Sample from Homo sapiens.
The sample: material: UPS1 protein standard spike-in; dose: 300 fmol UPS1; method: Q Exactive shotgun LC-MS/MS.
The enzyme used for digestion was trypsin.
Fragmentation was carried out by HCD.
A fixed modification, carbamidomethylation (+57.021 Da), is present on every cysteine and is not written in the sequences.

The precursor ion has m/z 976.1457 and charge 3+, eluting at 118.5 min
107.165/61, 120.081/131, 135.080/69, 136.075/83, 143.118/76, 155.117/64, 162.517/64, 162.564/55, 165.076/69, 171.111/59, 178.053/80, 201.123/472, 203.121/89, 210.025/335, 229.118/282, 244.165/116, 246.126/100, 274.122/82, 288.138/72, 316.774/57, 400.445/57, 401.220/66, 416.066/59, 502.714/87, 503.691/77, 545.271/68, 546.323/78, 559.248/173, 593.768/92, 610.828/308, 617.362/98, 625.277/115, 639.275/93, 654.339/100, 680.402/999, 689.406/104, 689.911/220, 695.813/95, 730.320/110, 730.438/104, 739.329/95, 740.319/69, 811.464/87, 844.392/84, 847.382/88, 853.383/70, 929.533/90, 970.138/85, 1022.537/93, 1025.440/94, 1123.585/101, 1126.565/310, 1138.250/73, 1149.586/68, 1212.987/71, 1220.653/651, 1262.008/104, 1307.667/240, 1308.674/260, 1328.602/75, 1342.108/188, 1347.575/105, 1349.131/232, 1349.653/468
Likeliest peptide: VEPSDRYPQCLCLSPTYELALQTGK at M+1 [0.90]
PTMs: only the fixed ones; Theoretical neutral mass: 2924.4048 Da; Explained intensity: 39%; From protein: ATP-dependent RNA helicase DDX19A (DDX19A, Q9NUU7); Neutral mass: 2925.415 Da (M+1 peak)
Annotation:
107.165/61 <?>, 120.081/131 <?>, 135.080/69 <?>, 136.075/83 <imm(Y)>, 143.118/76 <?>, 155.117/64 <?>, 162.517/64 <?>, 162.564/55 <?>, 165.076/69 <?>, 171.111/59 <?>, 178.053/80 <?>, 201.123/472 <a2>, 203.121/89 <?>, 210.025/335 <?>, 229.118/282 <b2>, 244.165/116 <?>, 246.126/100 <?>, 274.122/82 <?>, 288.138/72 <?>, 316.774/57 <?>, 400.445/57 <?>, 401.220/66 <?>, 416.066/59 <?>, 502.714/87 <?>, 503.691/77 <?>, 545.271/68 <?>, 546.323/78 <y5>, 559.248/173 <?>, 593.768/92 <?>, 610.828/308 <y11^2>, 617.362/98 <y6>, 625.277/115 <?>, 639.275/93 <?>, 654.339/100 <y12^2>, 680.402/999 <?>, 689.406/104 <?>, 689.911/220 <?>, 695.813/95 <?>, 730.320/110 <?>, 730.438/104 <y7>, 739.329/95 <?>, 740.319/69 <?>, 811.464/87 <?>, 844.392/84 <b14-H2O^2>, 847.382/88 <b7>, 853.383/70 <b14^2>, 929.533/90 <?>, 970.138/85 <precursor-NH3^3>, 1022.537/93 <y9>, 1025.440/94 <b17-NH3^2>, 1123.585/101 <y10>, 1126.565/310 <?>, 1138.250/73 <?>, 1149.586/68 <?>, 1212.987/71 <?>, 1220.653/651 <y11>, 1262.008/104 <?>, 1307.667/240 <y12>, 1308.674/260 <y12 13C>, 1328.602/75 <b11-NH3>, 1342.108/188 <?>, 1347.575/105 <?>, 1349.131/232 <y23^2>, 1349.653/468 <?>